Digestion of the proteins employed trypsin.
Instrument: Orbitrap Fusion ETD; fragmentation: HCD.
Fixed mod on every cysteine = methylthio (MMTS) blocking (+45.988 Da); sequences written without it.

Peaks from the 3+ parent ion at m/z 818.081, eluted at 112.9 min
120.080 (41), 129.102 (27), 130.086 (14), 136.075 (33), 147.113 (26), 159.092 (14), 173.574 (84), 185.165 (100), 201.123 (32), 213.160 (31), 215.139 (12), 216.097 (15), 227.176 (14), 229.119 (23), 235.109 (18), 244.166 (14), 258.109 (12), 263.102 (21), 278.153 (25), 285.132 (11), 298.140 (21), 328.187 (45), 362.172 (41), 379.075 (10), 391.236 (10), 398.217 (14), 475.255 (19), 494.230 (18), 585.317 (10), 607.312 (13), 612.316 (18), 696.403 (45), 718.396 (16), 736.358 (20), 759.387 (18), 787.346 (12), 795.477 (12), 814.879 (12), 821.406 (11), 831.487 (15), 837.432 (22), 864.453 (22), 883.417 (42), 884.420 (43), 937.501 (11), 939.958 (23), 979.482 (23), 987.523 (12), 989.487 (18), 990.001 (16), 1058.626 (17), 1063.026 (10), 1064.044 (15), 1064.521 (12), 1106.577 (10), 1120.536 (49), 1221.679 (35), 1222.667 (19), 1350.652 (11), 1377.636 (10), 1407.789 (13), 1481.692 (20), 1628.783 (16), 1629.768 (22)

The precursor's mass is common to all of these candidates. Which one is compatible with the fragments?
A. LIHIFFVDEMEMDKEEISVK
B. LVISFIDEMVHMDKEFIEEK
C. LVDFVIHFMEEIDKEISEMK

C
Matched b and y fragment ions: 2 for A, 3 for B and 19 for C.

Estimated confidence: very likely
Peak labels:
a2 185.165
y18²⁺ 1120.536
b3 328.187
y14²⁺ 883.417
Imm-F 120.080
VDF internal 362.172
IS internal 201.123
b2 213.160
y1-H2O 129.102
y1 147.113
y2 278.153
y15²⁺ 939.958
y8 979.482
ID internal 229.119
y7 864.453
DF internal 263.102
y12 1481.692
y6 736.358
b4 475.255
DF-CO internal 235.109
y4 494.230
y16²⁺ 989.487
y13 1628.783
y1-NH3 130.086
IHF internal 398.217
y5 607.312
y13²⁺ 814.879
y11 1350.652
y17²⁺ 1063.026